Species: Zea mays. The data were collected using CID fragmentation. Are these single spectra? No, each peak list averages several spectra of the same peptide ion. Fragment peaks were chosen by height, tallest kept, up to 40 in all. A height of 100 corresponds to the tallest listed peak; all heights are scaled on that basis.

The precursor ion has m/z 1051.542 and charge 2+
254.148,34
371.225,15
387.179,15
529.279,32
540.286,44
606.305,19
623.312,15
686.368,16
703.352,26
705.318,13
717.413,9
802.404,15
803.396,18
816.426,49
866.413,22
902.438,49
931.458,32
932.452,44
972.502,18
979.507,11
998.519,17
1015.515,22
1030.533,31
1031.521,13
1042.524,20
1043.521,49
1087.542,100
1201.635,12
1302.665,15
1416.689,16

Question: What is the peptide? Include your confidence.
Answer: ASLVDLSDTLGVDLYHVER - 0.99

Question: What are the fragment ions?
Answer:
540.286  y4
703.352  y5
816.426  y6
931.458  y7
1030.533  y8
1087.542  y9
1416.689  y12
866.413  y15^2
972.502  y17^2
371.225  b4
686.368  b7
902.438  b9
1015.515  b10
254.148  b3-H2O
1042.524  precursor-H2O^2
387.179  DTLG internal
1031.521  y8 iso1